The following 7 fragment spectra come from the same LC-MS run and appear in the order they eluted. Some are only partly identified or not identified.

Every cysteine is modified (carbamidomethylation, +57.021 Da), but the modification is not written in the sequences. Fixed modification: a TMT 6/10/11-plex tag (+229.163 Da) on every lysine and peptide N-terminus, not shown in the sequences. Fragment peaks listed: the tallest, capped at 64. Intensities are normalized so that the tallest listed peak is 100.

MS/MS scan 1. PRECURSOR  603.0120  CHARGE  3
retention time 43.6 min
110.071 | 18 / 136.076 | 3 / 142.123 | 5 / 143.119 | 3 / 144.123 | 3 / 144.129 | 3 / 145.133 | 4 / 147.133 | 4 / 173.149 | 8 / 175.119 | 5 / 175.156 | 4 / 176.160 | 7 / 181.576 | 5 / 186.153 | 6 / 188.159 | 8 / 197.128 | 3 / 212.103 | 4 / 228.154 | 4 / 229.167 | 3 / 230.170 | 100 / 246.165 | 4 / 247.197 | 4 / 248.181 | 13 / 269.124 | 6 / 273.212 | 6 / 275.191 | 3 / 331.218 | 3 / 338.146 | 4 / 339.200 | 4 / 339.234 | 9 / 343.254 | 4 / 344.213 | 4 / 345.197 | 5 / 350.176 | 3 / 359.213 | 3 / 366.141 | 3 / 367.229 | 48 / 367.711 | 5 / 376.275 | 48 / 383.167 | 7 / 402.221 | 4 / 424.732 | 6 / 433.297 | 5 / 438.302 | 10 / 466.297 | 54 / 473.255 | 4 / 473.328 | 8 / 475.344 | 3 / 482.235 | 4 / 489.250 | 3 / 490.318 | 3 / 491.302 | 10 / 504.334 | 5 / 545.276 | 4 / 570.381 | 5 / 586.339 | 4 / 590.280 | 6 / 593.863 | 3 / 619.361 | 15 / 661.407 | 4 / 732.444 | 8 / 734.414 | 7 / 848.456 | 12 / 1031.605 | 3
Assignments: 110.071 (imm(H)) | 197.128 (int(VP)) | 212.103 (int(PGG)) | 230.170 (whole tag) | 269.124 (int(PGGG)) | 339.200 (b5^2) | 339.234 (a1) | 367.229 (b1) | 367.711 (b6^2) | 376.275 (y1) | 383.167 (int(PGGGN)) | 424.732 (b7^2) | 438.302 (a2) | 466.297 (b2) | 482.235 (int(PGGGNV)) | 491.302 (y2) | 619.361 (y3) | 732.444 (y4) | 734.414 (b6) | 848.456 (b7)
Proposed peptides: {"HVPGGGNVQIQN(+0.98)K": "90%", "HVPGGGNVQIQ(+0.98)NK": "5%"}
Localization is not certain.
Modified residues: deamidation on N12 | Observed mass: 1806.014 Da

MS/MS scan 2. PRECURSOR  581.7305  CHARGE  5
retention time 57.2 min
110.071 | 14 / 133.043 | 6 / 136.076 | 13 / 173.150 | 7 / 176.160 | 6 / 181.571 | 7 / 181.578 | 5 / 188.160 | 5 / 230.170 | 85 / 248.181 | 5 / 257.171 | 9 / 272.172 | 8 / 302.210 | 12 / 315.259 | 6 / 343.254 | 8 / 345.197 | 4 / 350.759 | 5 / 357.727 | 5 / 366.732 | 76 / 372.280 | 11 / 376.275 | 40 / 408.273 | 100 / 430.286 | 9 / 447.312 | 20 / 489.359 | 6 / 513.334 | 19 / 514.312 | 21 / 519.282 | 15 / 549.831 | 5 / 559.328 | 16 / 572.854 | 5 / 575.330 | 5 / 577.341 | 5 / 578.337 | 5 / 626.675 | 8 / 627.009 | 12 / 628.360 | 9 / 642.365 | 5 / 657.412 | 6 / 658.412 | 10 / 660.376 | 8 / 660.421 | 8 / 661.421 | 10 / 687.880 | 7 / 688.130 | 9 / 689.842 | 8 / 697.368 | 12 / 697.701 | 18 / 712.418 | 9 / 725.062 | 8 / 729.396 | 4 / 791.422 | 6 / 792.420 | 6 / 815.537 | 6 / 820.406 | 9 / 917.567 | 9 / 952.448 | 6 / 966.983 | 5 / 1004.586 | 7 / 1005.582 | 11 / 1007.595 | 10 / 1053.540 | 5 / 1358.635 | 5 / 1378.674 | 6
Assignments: 230.170 (whole tag) | 302.210 (y3^2) | 315.259 (a1) | 343.254 (b1) | 350.759 (b2^2) | 357.727 (y4-18^2) | 366.732 (y4^2) | 376.275 (y1) | 408.273 (b3^2) | 430.286 (y2-17) | 447.312 (y2) | 514.312 (b5^2) | 519.282 (y6^2) | 549.831 (b6^2) | 626.675 (y12^3) | 627.009 (y12^3 isotope) | 689.842 (y9^2) | 697.368 (y14^3) | 697.701 (y14^3 isotope) | 712.418 (int(PDAAK)) | 725.062 (b13^3) | 815.537 (b3) | 1378.674 (y9)
Proposed peptides: {"IKDPDAAKPEDW(+3.99)DERAK": "85%", "anything else": "15%"}
Modified residues: oxidation to kynurenine on W12 | Observed mass: 2903.616 Da

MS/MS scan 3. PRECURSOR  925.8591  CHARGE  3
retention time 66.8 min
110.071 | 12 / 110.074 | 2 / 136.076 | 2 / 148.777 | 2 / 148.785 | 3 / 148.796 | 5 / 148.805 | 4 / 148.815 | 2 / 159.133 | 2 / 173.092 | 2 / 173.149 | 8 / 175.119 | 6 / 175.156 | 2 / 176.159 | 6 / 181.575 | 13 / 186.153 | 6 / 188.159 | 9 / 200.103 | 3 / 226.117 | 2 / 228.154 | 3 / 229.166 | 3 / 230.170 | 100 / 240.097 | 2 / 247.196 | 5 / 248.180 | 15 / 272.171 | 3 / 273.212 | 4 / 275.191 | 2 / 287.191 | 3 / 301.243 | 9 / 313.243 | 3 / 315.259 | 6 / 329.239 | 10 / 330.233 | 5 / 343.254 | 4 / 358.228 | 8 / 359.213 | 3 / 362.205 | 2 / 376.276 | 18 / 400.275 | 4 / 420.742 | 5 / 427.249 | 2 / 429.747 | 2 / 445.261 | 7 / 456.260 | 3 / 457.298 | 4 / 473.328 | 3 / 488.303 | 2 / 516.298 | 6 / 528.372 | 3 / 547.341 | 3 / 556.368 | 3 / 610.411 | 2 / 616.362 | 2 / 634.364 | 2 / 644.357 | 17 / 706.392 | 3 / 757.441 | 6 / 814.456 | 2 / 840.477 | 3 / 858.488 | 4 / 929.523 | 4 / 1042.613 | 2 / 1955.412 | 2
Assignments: 230.170 (whole tag) | 330.233 (a1) | 358.228 (b1) | 376.276 (y1) | 427.249 (b2-18) | 445.261 (b2) | 488.303 (a3) | 516.298 (b3) | 616.362 (a4) | 634.364 (y3) | 644.357 (b4) | 757.441 (b5) | 840.477 (b6-18) | 858.488 (b6) | 929.523 (b7) | 1042.613 (b8)
Proposed peptides: {"QSAQLTALAAQQQASGKEEK as its M+1 isotope": "99%"}
Modified residues: only the fixed ones | Observed mass: 2774.555 Da (M+1 peak)

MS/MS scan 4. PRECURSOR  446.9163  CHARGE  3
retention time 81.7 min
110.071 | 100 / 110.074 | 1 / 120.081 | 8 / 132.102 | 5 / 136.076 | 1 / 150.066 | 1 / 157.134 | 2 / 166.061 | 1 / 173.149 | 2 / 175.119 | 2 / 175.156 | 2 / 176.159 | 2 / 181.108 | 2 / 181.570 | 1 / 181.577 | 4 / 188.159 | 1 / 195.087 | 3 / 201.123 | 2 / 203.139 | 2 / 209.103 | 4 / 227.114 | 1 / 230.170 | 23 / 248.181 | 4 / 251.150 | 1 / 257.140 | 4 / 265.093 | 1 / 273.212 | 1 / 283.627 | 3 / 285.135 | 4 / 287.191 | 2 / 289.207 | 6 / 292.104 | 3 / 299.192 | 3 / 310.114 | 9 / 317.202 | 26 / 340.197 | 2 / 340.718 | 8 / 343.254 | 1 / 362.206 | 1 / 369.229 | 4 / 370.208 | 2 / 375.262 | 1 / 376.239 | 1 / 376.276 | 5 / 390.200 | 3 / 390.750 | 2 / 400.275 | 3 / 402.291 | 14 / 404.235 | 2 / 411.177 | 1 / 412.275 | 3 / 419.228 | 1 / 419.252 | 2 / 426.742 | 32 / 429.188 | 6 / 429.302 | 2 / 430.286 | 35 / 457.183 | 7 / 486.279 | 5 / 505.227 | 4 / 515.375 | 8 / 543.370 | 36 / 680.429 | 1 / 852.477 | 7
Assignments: 110.071 (imm(H)) | 120.081 (imm(F)) | 132.102 (y1) | 181.108 (int(HA-28)) | 195.087 (int(HG)) | 203.139 (y2) | 209.103 (int(HA)) | 230.170 (whole tag) | 251.150 (int(LH)) | 257.140 (int(FH-28)) | 285.135 (int(FH)) | 289.207 (a1) | 310.114 (int(HGD)) | 317.202 (b1) | 340.197 (y3) | 340.718 (b4^2) | 369.229 (b5^2) | 402.291 (a2) | 412.275 (b2-18) | 426.742 (b6^2) | 430.286 (b2) | 457.183 (int(HGDF)) | 515.375 (a3) | 543.370 (b3) | 680.429 (b4) | 852.477 (b6)
Proposed peptides: {"SLLHGDFHAL": "99%"}
Modified residues: only the fixed ones | Observed mass: 1337.727 Da

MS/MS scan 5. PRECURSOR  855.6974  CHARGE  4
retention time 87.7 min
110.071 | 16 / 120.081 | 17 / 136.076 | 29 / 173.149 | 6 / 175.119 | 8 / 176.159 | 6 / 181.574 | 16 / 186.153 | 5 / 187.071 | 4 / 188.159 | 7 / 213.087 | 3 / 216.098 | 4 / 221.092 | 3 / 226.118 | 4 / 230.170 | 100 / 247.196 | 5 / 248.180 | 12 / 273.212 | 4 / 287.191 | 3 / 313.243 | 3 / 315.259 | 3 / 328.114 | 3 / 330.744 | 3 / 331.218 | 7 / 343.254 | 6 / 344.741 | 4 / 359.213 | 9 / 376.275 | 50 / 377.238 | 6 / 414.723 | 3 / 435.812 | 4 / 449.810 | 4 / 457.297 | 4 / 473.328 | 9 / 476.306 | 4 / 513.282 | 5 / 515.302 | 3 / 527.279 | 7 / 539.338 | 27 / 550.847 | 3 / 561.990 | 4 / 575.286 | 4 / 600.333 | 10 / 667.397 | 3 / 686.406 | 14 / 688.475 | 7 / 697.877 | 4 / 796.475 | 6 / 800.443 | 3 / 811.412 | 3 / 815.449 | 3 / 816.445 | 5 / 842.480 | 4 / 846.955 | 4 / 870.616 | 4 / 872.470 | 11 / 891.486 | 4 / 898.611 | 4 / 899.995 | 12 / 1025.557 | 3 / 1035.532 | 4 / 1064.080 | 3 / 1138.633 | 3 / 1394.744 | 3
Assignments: 120.081 (imm(F)) | 136.076 (imm(Y)) | 187.071 (int(GE)) | 213.087 (int(PD)) | 216.098 (int(TN)) | 221.092 (int(YG)) | 230.170 (whole tag) | 328.114 (int(PDD)) | 331.218 (b1) | 344.741 (b2^2) | 376.275 (y1) | 449.810 (b4^2) | 539.338 (y2) | 550.847 (b5^2) | 561.990 (b10^3) | 600.333 (b11^3) | 686.406 (y3) | 688.475 (b2) | 815.449 (y4) | 842.480 (b10^2) | 870.616 (a4) | 872.470 (y5) | 891.486 (b11-17^2) | 898.611 (b4) | 899.995 (b11^2) | 1035.532 (y6) | 1064.080 (b14^2)
Proposed peptides: {"TKPIW(+15.99)TRNPDDITNEEYGEFYK": "85%", "anything else": "15%"}
Modified residues: oxidation on W5 | Observed mass: 3418.760 Da

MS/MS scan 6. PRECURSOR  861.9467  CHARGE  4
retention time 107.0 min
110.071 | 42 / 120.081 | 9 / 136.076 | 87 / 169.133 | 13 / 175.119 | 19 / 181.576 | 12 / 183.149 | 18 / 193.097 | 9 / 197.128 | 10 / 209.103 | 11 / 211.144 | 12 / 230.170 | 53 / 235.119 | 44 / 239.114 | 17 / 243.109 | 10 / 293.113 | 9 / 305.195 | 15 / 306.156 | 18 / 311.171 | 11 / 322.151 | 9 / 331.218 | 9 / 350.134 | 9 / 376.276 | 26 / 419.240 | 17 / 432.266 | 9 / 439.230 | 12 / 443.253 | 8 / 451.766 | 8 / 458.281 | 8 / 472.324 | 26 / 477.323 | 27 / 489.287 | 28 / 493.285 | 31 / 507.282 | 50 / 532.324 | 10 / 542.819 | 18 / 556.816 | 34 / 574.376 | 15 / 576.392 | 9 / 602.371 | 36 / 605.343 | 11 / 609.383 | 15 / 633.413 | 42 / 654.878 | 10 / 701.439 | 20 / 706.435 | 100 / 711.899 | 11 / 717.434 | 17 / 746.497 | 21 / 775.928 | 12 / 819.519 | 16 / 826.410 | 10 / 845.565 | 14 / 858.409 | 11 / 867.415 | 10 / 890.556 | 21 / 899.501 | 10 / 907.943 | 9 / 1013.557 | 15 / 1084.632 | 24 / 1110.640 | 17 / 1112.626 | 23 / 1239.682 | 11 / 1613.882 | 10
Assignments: 110.071 (imm(H)) | 136.076 (imm(Y)) | 175.119 (y1) | 230.170 (whole tag) | 305.195 (y5^2) | 306.156 (int(PHA)) | 331.218 (b1) | 350.134 (int(YEG)) | 419.240 (int(ALPH)) | 432.266 (b2) | 472.324 (y4) | 489.287 (b3) | 532.324 (int(PHAIL)) | 574.376 (a4) | 602.371 (b4) | 609.383 (y5) | 701.439 (b5) | 706.435 (y6) | 819.519 (y7) | 858.409 (b15-18^2) | 867.415 (b15^2) | 890.556 (y8) | 899.501 (b7-64) | 907.943 (b16-18^2) | 1110.640 (y10) | 1239.682 (y11)
Proposed peptides: {"TTGIVM(+15.99)DSGDGVTH(+15.99)TVPIYEGYALPHAILR": "30%", "anything else": "70%"}
Observed mass: 3443.758 Da

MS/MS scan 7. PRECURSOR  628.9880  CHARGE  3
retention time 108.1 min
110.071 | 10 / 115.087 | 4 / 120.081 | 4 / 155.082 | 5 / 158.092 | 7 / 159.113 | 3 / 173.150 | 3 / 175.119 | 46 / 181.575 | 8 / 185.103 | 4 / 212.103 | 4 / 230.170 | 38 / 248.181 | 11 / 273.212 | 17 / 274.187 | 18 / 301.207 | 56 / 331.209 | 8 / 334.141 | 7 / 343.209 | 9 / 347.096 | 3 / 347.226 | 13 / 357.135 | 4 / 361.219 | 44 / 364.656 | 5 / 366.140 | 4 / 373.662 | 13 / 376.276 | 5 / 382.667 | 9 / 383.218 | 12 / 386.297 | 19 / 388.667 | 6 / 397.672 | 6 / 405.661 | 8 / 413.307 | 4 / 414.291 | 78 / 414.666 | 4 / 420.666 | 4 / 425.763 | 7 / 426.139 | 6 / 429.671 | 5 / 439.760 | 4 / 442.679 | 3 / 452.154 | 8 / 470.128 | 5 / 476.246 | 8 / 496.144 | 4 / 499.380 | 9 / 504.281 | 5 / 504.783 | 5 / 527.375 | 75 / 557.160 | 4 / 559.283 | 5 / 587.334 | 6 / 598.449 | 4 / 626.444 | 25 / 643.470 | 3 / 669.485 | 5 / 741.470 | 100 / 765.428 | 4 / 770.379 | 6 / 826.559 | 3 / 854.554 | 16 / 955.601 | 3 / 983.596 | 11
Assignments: -
Proposed peptides: not identified
Observed mass: 1883.942 Da

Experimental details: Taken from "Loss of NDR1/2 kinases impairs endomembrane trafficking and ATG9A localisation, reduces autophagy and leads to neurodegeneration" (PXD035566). The material is from Mus musculus. Experimental condition: strain: C57BL/6J background; material: hippocampus; time: postnatal day 20; extract: total proteome (phospho-enrichment flow-through), high-pH reversed-phase fraction; tmt mix: 5 control and 5 Ndr1/2 double knockout hippocampi; fraction: high-pH fraction 4. Proteins were subjected to digestion with trypsin. Acquisition details: instrument Orbitrap Eclipse, fragmentation HCD.